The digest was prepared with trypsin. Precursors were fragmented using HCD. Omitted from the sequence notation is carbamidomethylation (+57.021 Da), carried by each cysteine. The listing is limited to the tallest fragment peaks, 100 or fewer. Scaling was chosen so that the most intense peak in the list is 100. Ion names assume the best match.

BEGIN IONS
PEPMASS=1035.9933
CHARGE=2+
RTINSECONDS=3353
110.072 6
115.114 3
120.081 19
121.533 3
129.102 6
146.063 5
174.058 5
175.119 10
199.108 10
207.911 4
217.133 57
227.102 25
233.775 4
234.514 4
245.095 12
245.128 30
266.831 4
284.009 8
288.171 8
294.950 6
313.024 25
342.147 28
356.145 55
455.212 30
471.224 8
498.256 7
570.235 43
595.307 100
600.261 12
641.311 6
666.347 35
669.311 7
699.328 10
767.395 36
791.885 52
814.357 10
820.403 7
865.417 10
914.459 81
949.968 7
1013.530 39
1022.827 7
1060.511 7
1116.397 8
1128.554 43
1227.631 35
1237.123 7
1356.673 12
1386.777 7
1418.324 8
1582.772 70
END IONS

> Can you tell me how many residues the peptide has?
17 residues in total.

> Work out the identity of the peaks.
y1 +R = 175.119; y3 +HW = 498.256; y4 +P = 595.307; y5 +A = 666.347; y6 +T = 767.395; y7 +F = 914.459; y8 +V = 1013.530; y9 +D = 1128.554; y10 +V = 1227.631; y11 +E = 1356.673; y13 +PE = 1582.772; y13++ = 791.885; y14++ +F = 865.417; b1 +[Acetyl]-M = 174.058; b2 +A = 245.095; b3 +P = 342.147; a1 = 146.063; internal-PE-CO = 199.108; internal-PF-CO = 217.133; internal-PE = 227.102; internal-PF = 245.128; internal-PEE = 356.145; internal-PEEV = 455.212; internal-PFPE = 471.224; internal-PEEVDV = 669.311; imm H = 110.072; imm F = 120.081

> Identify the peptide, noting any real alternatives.
- [Acetyl]-MAPFPEEVDVFTAPHWR, 0.99

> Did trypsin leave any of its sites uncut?
No missed cleavages.